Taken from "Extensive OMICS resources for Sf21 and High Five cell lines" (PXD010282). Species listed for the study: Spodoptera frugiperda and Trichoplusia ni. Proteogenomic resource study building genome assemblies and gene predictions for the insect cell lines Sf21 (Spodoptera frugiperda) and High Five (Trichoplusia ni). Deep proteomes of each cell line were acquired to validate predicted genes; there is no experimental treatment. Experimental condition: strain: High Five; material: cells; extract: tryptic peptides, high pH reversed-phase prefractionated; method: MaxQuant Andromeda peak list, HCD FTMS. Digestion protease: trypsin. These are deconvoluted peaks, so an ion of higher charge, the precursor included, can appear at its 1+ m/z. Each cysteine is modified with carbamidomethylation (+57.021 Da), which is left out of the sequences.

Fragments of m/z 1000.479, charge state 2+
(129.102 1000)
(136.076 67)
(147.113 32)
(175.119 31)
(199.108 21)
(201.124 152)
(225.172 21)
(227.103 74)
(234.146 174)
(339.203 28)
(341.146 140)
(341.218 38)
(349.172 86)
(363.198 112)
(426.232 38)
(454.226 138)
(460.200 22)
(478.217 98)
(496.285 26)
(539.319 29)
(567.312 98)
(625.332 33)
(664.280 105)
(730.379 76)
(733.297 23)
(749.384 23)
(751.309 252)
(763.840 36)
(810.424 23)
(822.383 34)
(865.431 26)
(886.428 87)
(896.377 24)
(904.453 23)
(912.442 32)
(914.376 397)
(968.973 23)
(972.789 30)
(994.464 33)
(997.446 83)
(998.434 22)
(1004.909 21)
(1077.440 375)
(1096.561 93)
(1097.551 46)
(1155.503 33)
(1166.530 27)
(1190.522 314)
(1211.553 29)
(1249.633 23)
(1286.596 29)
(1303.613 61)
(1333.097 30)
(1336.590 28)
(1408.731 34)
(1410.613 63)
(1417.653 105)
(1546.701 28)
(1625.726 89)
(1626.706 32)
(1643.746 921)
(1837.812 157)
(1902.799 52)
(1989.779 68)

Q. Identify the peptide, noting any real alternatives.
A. DLKPENLLYYSADEDSK
Chance of being right: 0.99

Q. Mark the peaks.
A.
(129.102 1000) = y1-H2O
(136.076 67) = Y immonium
(147.113 32) = y1
(175.119 31) = ?
(199.108 21) = PE-CO internal
(201.124 152) = a2
(225.172 21) = ?
(227.103 74) = PE internal
(234.146 174) = y2
(339.203 28) = b3-H2O
(341.146 140) = PEN internal
(341.218 38) = NLL internal
(349.172 86) = y3
(363.198 112) = ?
(426.232 38) = ?
(454.226 138) = ?
(460.200 22) = y4-H2O
(478.217 98) = y4
(496.285 26) = ?
(539.319 29) = ?
(567.312 98) = PENLL internal
(625.332 33) = b10 2+
(664.280 105) = y6
(730.379 76) = PENLLY internal
(733.297 23) = y7-H2O
(749.384 23) = ?
(751.309 252) = y7
(763.840 36) = ?
(810.424 23) = b7
(822.383 34) = y14 2+
(865.431 26) = ?
(886.428 87) = y15 2+
(896.377 24) = y8-H2O
(904.453 23) = ?
(912.442 32) = ?
(914.376 397) = y8
(968.973 23) = ?
(972.789 30) = ?
(994.464 33) = ?
(997.446 83) = ?
(998.434 22) = ?
(1004.909 21) = ?
(1077.440 375) = y9
(1096.561 93) = ?
(1097.551 46) = ?
(1155.503 33) = ?
(1166.530 27) = ?
(1190.522 314) = y10
(1211.553 29) = ?
(1249.633 23) = b10
(1286.596 29) = y11-NH3
(1303.613 61) = y11
(1333.097 30) = ?
(1336.590 28) = ?
(1408.731 34) = ?
(1410.613 63) = ?
(1417.653 105) = y12
(1546.701 28) = y13
(1625.726 89) = y14-H2O
(1626.706 32) = y14-NH3
(1643.746 921) = y14
(1837.812 157) = ?
(1902.799 52) = ?
(1989.779 68) = ?

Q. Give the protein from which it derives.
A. Calcium/calmodulin-dependent protein kinase type 1 (LOC118282113, A0A9R0DKQ8, Spodoptera frugiperda), residues 234 to 250 (shared; other genes: 2).

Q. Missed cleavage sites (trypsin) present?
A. Zero.

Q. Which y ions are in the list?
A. y1, y2, y3, y4, y6, y7, y8, y9, y10, y11, y12, y13, y14 and y15.